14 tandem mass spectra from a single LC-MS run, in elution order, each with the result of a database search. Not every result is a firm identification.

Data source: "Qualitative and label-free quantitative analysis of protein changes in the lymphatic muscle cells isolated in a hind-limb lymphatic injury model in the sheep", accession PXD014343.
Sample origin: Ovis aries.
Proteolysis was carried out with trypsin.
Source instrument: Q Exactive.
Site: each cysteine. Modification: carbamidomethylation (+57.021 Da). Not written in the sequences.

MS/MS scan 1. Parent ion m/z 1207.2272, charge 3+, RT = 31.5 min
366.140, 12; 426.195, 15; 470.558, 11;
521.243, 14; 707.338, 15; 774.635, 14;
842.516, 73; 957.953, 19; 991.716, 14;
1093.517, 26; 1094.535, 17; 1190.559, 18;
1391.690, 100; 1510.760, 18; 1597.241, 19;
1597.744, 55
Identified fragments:
1391.690: y14+
1597.241: y35++
426.195: b5+
707.338: b8+ +PPS
1510.760: y15-H2O+
521.243: int(PASQH)
1597.744: y35++ isotope
Peptide: SSGPPPPSGSSGNEAGAGAAAPASQHPTTGTGAVQTEAMK as its M+1 isotope
Estimated confidence: possible
Other contenders: SSGPPPPSGSSGN(+0.98)EAGAGAAAPASQHPTTGTGAVQTEAMK - unlikely
Either deamidation, or the instrument picked a heavier isotope.

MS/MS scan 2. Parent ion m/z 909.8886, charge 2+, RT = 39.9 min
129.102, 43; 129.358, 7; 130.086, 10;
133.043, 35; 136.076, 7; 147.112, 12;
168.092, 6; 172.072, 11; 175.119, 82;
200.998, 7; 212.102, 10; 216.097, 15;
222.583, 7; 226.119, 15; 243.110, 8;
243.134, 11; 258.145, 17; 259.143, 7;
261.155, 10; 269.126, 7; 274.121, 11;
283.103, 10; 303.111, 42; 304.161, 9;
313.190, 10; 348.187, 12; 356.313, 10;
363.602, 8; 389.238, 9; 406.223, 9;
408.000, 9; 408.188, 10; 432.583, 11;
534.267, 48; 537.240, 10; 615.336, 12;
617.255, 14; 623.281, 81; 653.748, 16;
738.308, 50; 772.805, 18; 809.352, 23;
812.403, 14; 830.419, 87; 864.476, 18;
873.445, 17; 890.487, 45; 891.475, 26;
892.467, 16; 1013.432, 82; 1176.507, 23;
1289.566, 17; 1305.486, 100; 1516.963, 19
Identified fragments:
175.119: y1+ +R
304.161: y2+ +E
623.281: y5+ +STM
738.308: y6+ +N(+0.98)
809.352: y7+ +A
1013.432: y9+ +GF
1176.507: y10+ +Y
172.072: b2+ +GN
243.110: b3+ +A
283.103: b4-NH3+
136.076: immonium Y
Peptide: GNAGQTNYGFAN(+0.98)STMER
Estimated confidence: confident
Other contenders: none
Error: -0.7 ppm; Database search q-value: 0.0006

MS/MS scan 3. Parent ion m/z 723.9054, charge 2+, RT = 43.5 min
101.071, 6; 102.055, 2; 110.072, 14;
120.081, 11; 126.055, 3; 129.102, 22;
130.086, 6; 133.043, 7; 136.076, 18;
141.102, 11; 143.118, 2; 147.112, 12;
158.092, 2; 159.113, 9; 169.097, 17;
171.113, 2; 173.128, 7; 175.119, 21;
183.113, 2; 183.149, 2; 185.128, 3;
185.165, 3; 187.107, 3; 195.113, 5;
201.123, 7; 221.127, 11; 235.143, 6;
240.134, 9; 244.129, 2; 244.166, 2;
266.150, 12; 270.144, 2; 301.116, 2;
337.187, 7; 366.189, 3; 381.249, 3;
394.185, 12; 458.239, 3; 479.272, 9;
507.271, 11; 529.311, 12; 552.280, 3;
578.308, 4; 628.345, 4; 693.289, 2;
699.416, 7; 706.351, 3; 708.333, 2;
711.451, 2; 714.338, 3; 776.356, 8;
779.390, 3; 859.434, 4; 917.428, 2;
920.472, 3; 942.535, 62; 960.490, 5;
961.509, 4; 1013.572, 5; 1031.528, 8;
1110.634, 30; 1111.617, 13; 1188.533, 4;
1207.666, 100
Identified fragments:
175.119: y1+ +R
942.535: y9+
1013.572: y10+ +A
1110.634: y11+ +P
169.097: b2+ +PA
240.134: b3+ +A
337.187: b4+ +P
158.092: y1-NH3+
141.102: a2+
195.113: int(PP)
266.150: int(APP)
101.071: immonium Q
Peptide: PAAPPAPGTGQLTLR
Estimated confidence: probable
Other contenders: none
Error: -1.9 ppm; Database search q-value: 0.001

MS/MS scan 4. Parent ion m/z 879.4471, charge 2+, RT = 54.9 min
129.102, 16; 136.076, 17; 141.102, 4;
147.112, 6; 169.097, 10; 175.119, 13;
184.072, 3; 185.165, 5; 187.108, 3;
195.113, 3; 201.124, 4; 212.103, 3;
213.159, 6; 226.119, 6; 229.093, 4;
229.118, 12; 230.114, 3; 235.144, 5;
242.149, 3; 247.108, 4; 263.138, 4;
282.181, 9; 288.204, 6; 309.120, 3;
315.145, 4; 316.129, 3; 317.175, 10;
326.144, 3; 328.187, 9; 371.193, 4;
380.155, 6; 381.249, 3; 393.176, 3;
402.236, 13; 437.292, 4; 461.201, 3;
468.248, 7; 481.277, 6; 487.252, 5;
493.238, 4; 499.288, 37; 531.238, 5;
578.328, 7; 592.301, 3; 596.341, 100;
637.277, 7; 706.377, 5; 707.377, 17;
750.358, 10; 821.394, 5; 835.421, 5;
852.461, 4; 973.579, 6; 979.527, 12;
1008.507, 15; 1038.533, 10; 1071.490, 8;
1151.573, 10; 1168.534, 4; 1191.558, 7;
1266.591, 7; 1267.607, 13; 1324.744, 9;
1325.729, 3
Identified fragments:
147.112: y1+ +K
402.236: y4+ +PSA
499.288: y5+ +P
596.341: y6+ +P
852.461: y8+ +QQ
1038.533: y9+ +W
229.118: b2+ +LD
328.187: b3+ +V
592.301: b5+ +YT
129.102: y1-H2O+
481.277: y5-H2O+
578.328: y6-H2O+
707.377: y7-NH3+
201.124: a2+
195.113: int(PP)
212.103: int(TQ-H2O)
226.119: int(QP)
230.114: int(TQ)
235.144: int(VY-CO)
263.138: int(VY)
315.145: int(QW)
393.176: int(YTQ)
136.076: immonium Y
Peptide: LDVYTQWQQPPPSAK
Estimated confidence: confident
Other contenders: none
Error: +0.7 ppm; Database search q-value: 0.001

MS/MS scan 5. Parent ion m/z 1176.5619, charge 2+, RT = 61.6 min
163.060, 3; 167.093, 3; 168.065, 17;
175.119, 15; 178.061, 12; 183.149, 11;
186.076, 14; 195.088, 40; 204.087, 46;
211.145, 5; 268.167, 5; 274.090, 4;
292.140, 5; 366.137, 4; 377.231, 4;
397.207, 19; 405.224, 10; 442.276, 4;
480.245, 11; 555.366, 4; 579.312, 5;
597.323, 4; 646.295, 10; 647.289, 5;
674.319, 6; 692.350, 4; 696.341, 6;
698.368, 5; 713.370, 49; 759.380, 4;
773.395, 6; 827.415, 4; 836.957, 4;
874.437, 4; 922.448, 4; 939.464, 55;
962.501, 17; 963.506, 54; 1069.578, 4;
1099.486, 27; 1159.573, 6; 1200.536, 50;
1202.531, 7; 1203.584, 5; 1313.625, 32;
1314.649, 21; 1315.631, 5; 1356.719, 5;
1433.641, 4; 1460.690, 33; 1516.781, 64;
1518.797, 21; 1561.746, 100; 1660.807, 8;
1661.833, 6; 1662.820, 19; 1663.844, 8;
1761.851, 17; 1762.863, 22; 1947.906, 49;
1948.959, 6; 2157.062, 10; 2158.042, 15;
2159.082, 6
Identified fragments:
175.119: y1+ +R
713.370: y6+
939.464: y8+ +PE
1099.486: y9+ +C
1200.536: y10+ +T
1313.625: y11+ +L
1460.690: y12+ +F
1561.746: y13+ +T
1660.807: y14+ +V
1761.851: y15+ +T
1947.906: y17+ +GE
2158.042: y19+ +PL
195.088: b2+ +GH
292.140: b3+ +P
405.224: b4+ +L
696.341: y6-NH3+
922.448: y8-NH3+
674.319: b7-H2O+
773.395: b8-H2O+
874.437: b9-H2O+
167.093: a2+
377.231: a4+
183.149: int(PL-CO)
211.145: int(PL)
268.167: int(PLG)
397.207: int(PLGE)
597.323: int(PLGETV)
1762.863: y15+ isotope
Peptide: GHPLGETVTFLTCPEPQQGQR
Estimated confidence: probable
Other contenders: none
Error: -10.0 ppm; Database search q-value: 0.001

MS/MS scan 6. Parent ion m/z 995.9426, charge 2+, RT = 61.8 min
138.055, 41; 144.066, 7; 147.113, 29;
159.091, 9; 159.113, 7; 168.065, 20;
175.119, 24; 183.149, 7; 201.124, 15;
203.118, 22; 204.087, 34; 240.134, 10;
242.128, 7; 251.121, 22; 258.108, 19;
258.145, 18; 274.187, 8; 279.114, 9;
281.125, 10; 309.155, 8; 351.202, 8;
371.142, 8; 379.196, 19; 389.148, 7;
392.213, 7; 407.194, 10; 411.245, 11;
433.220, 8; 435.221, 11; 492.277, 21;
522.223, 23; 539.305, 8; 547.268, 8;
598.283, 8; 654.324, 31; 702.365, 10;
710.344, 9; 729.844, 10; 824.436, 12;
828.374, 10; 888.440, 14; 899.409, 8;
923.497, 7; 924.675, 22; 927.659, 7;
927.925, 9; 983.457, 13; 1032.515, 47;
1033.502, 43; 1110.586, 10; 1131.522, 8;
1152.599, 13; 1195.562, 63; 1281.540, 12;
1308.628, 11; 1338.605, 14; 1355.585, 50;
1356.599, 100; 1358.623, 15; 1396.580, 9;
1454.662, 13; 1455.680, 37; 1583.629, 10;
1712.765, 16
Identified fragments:
175.119: y1+ +R
274.187: y2+ +V
411.245: y3+ +H
539.305: y4+ +Q
702.365: y5+ +Y
888.440: y6+ +W
1195.562: y9+ +YGS
598.283: y9++
1355.585: y10+ +C
1454.662: y11+ +V
279.114: b2+ +FM
251.121: a2+
258.108: int(AGE)
389.148: int(EVC)
159.091: immonium W
1356.599: y10+ isotope
Peptide: FMAGEVCYGSWYQHVR as its M+1 isotope
Estimated confidence: confident
Other contenders: none
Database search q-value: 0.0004

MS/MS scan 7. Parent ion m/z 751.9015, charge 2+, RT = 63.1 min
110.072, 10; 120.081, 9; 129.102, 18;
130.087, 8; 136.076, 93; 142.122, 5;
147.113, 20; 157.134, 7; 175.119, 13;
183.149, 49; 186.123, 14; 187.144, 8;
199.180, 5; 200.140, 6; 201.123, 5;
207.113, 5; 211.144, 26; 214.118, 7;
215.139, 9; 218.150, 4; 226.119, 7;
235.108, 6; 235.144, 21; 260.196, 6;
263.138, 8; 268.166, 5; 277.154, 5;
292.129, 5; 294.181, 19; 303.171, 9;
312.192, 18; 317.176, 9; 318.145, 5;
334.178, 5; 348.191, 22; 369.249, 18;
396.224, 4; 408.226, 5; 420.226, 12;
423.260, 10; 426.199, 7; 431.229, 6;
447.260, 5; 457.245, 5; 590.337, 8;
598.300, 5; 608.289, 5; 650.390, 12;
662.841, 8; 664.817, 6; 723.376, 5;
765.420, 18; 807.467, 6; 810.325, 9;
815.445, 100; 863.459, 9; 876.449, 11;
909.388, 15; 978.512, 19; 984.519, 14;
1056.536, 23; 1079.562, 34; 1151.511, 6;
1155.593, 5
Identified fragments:
147.113: y1+ +K
260.196: y2+ +L
423.260: y3+ +Y
650.390: y5+ +NI
765.420: y6+ +N(+0.98)
1056.536: y8+ +YQ
348.191: b3+ +LAY
447.260: b4+ +V
129.102: y1-H2O+
130.087: y1-NH3+
876.449: y7-NH3+
157.134: a2+
334.178: int(AYV)
426.199: int(YVY)
136.076: immonium Y
Peptide: LAYVYQN(+0.98)NIYLK
Estimated confidence: probable
Other contenders: none
Error: +4.5 ppm; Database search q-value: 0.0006

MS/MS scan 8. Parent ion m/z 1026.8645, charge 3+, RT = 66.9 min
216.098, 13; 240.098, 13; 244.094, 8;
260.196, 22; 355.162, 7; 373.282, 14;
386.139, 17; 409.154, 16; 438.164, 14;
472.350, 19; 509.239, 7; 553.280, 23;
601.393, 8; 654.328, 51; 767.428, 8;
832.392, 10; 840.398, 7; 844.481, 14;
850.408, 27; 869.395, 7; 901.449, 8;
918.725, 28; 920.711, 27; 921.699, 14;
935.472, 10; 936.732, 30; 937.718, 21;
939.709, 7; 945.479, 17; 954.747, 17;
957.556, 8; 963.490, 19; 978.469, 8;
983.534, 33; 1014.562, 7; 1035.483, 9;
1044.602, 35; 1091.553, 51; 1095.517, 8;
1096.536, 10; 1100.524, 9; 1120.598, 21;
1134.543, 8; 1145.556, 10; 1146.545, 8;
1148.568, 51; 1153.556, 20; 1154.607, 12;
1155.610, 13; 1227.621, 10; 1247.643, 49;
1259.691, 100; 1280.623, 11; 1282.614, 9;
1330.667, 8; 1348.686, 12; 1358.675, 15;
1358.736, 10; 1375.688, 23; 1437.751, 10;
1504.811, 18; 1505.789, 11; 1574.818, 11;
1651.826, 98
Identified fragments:
260.196: y2+ +LK
373.282: y3+ +L
472.350: y4+ +V
601.393: y5+ +E
844.481: y7+ +DQ
957.556: y8+ +L
1044.602: y9+ +S
1259.691: y11+ +SQ
1358.736: y12+ +V
1574.818: y14+ +DT
850.408: b8+
963.490: b9+ +L
1091.553: b10+ +Q
1148.568: b11+ +G
1247.643: b12+ +V
1375.688: b13+ +Q
1155.610: y10-NH3+
832.392: b8-H2O+
945.479: b9-H2O+
1358.675: b13-NH3+
901.449: b17-NH3++
216.098: int(SQ)
244.094: int(QD)
355.162: int(PEQ)
Peptide: LPEQHASSLQGVQQDTVSQSLDQEVLLK as its M+1 isotope
Estimated confidence: confident
Other contenders: none
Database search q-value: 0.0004

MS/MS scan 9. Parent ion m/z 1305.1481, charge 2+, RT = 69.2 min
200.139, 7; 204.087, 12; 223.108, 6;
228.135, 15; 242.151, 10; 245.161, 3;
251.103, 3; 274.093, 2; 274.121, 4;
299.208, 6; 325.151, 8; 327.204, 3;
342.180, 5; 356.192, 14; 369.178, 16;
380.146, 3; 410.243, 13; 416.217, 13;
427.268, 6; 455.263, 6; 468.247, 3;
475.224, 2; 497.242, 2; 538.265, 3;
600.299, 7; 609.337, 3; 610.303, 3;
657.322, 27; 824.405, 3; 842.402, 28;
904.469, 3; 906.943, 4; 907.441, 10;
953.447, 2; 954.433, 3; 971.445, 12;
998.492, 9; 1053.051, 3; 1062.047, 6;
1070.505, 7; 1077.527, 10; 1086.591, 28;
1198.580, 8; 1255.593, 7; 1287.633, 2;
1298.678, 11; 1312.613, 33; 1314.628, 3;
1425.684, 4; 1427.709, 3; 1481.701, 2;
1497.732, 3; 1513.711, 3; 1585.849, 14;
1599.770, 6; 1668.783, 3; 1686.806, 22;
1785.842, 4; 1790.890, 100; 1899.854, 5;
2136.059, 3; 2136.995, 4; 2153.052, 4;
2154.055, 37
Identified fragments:
416.217: y4+
600.299: y6+ +PS
657.322: y7+ +G
842.402: y9+ +GQ
971.445: y10+ +E
1070.505: y11+ +V
1198.580: y13+ +GA
1255.593: y14+ +G
1312.613: y15+ +G
1425.684: y16+ +L
1599.770: y18+ +SS
1686.806: y19+ +S
1785.842: y20+ +V
2154.055: y24+
1077.527: y24++
228.135: b3+ +GGI
356.192: b4+ +Q
455.263: b5+ +V
609.337: b7+ +PG
824.405: y9-H2O+
953.447: y10-H2O+
954.433: y10-NH3+
1668.783: y19-H2O+
2136.059: y24-H2O+
2136.995: y24-NH3+
200.139: a3+
427.268: a5+
242.151: int(IQ)
369.178: int(PGVD)
468.247: int(PGVDV)
Peptide: GGIQVPGVDVSSSLGGGAVEGQGPSPDGK as its M+1 isotope
Estimated confidence: confident
Other contenders: none
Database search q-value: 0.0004

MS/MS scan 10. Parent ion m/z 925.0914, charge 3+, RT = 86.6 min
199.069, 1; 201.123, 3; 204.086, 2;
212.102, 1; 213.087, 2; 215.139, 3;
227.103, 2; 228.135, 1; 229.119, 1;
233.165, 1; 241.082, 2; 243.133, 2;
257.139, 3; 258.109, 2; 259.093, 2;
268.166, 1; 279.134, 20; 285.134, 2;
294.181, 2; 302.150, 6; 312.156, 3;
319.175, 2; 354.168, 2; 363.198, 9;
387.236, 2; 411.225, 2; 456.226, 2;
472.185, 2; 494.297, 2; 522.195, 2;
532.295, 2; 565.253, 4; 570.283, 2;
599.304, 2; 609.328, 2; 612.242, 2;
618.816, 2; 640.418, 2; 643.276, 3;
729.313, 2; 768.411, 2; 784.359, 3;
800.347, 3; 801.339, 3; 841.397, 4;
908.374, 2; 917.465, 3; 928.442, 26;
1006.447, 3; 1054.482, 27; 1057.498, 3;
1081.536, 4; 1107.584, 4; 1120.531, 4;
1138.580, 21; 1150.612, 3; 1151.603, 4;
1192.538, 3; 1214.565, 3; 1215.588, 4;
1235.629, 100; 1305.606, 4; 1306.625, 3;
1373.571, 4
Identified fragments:
363.198: y3+ +TSR
565.253: y5+ +SD
841.397: y7+ +YL
928.442: y8+ +S
1138.580: y10+ +PI
1235.629: y11+ +P
800.347: b7+
522.195: b9-H2O++
201.123: int(IS)
229.119: int(LD)
257.139: int(FH-CO)
285.134: int(FH)
Peptide: DSNQFHATCLDTFPPISYLSDTSR as its M+1 isotope
Estimated confidence: probable
Other contenders: none
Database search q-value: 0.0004

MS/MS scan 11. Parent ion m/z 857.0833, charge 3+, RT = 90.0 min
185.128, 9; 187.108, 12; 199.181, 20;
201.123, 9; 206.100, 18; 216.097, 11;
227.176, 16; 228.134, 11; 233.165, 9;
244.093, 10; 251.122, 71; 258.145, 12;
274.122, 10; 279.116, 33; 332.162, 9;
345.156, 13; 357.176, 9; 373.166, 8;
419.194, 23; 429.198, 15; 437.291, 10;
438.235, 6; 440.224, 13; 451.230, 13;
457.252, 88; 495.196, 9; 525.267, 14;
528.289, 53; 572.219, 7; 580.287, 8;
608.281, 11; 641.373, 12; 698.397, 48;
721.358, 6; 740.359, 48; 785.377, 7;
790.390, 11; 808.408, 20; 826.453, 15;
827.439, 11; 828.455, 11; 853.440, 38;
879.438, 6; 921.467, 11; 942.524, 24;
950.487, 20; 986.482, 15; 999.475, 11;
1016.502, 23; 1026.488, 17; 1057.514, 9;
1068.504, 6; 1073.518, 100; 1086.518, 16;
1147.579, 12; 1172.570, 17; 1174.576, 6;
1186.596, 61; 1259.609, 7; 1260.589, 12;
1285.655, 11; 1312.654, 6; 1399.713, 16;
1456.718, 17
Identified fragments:
1026.488: y8+
1260.589: y10+ +FS
1456.718: y12+ +PV
345.156: b3+ +TGW
Peptide: TGWAGGFFVSTPVFSHDTISYYK as its M+2 isotope
Estimated confidence: possible
Other contenders: none

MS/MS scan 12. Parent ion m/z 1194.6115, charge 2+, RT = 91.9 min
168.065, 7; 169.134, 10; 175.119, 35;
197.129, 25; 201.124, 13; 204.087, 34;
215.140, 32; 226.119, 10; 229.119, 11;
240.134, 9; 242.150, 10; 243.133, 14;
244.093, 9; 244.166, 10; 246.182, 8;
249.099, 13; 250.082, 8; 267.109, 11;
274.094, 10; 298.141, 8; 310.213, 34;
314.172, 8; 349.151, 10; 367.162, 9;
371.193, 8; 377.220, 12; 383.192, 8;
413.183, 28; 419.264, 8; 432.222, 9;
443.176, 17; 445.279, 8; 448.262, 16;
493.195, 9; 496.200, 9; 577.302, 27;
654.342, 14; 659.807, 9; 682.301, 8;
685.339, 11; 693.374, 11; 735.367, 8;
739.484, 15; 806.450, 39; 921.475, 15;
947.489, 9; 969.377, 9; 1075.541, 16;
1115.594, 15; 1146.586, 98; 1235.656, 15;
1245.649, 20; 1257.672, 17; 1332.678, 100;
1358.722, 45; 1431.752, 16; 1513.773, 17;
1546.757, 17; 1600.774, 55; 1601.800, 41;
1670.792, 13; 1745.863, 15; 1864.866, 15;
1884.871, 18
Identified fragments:
246.182: y2+ +VK
377.220: y3+ +M
448.262: y4+ +A
577.302: y5+ +E
947.489: y8+ +EQI
1075.541: y9+ +Q
1146.586: y10+ +A
1245.649: y11+ +V
1332.678: y12+ +S
1431.752: y13+ +V
1546.757: y14+ +D
215.140: b2+ +IT
197.129: b2-H2O+
310.213: b3-H2O+
314.172: int(IEA)
371.193: int(EQI)
443.176: int(PTED)
Peptide: ITLEGPTEDVSVAQEQIEAMVK as its M+1 isotope
Estimated confidence: confident
Other contenders: none
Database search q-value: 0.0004

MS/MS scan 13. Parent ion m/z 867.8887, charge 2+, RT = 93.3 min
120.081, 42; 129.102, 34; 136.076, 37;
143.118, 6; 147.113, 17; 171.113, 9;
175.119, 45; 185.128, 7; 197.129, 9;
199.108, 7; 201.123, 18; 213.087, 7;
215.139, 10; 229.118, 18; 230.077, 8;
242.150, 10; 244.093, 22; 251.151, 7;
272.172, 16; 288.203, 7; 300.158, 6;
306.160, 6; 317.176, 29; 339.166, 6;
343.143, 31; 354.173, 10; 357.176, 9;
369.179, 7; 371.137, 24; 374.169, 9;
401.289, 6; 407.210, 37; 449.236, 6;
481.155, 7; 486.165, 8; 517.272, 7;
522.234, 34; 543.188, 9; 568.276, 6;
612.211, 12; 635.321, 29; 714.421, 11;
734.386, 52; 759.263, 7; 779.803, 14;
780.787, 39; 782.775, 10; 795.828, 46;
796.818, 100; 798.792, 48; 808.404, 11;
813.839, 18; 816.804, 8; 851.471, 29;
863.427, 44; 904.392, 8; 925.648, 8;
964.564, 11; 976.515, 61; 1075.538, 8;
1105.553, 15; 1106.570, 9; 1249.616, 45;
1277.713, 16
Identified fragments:
175.119: y1+ +R
306.160: y2+ +M
407.210: y3+ +T
522.234: y4+ +D
635.321: y5+ +I
734.386: y6+ +V
863.427: y7+ +E
976.515: y8+ +L
1105.553: y9+ +E
1249.616: y11+ +GS
371.137: b3+ +CN(-17.03)L
486.165: b4+ +D
543.188: b5+ +G
759.263: b7+ +SE
612.211: b6-H2O+
343.143: a3+
Peptide: CN(-17.03)LDGSELEVIDTMR
Estimated confidence: likely
Other contenders: none

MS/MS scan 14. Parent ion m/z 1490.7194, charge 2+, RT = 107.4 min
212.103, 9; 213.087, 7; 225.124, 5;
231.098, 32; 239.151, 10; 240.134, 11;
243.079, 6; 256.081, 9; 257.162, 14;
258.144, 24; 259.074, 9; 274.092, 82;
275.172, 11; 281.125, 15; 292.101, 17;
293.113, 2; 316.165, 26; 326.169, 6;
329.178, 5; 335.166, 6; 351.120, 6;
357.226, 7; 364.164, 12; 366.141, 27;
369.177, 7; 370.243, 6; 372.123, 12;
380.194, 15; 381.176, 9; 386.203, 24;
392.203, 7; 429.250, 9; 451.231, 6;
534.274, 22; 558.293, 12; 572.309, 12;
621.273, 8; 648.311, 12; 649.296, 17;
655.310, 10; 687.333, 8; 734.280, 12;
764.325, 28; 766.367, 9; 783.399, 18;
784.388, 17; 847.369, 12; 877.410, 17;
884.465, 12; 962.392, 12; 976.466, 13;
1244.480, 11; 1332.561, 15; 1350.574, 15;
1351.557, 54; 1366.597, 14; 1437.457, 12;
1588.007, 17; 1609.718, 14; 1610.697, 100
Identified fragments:
364.164: y3+ +CGK
534.274: y5+ +GL
649.296: y6+ +N(+0.98)
764.325: y7+ +D
877.410: y8+ +L
976.466: y9+ +V
1610.697: y14+
369.177: b4-H2O+
884.465: b9-H2O+
316.165: int(PFA)
326.169: int(IPD)
429.250: int(PFAL)
558.293: int(PFALE)
734.280: int(PDDCFV)
Peptide: LADSSPFALELLIPDDCFVLDN(+0.98)GLCGK
Estimated confidence: probable
Other contenders: none
Error: -0.1 ppm; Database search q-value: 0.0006